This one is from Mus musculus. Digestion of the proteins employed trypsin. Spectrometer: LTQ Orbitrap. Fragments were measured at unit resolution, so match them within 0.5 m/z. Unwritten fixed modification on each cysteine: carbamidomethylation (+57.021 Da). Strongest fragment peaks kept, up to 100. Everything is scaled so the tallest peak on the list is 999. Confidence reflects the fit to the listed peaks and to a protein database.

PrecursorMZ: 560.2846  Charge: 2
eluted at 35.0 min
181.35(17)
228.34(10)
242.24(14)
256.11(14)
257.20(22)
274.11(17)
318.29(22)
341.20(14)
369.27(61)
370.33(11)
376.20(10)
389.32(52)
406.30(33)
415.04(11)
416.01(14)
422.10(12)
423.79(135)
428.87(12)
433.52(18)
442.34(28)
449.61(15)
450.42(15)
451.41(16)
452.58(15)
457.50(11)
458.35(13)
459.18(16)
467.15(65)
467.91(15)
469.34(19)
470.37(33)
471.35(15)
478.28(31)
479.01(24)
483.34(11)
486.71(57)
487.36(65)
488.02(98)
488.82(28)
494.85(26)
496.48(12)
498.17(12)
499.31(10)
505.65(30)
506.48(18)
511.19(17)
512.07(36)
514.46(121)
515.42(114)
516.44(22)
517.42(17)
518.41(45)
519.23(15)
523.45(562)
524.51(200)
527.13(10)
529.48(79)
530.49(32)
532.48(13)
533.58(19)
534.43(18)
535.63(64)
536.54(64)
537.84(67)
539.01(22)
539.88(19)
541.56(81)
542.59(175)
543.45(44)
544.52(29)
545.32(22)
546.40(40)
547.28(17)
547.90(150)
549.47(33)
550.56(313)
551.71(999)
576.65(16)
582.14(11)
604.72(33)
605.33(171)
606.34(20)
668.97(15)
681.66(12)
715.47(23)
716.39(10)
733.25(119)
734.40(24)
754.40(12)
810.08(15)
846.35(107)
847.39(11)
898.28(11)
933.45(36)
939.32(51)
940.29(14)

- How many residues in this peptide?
  Its length is 9 residues.

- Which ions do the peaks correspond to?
  318.29 is y2, 389.32 is y3, 518.41 is y4, 605.33 is y5, 733.25 is y6, 846.35 is y7, 423.79 is y7^2, 933.45 is y8, 939.32 is b8, 715.47 is y6-18, 369.27 is b3-18, 551.71 is precursor-18^2, 370.33 is b3-18+i, 519.23 is y4+i, 606.34 is y5+i, 716.39 is y6-18+i, 734.40 is y6+i, 847.39 is y7+i, 940.29 is b8+i

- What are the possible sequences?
    WSLQSEAHR[Label:13C(6)] (99%)

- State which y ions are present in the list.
  y2, y3, y4, y5, y6, y7 and y8.

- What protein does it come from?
  Fascin (Fscn1, Q61553), residues 101 to 109.

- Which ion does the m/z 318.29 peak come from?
  m/z 318.29 is assigned as y2, that is, the last 2 residues (HR), charge 1+.

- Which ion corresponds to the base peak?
  The annotation at m/z 551.71 is precursor-18^2, which stands for the whole peptide after loss of water.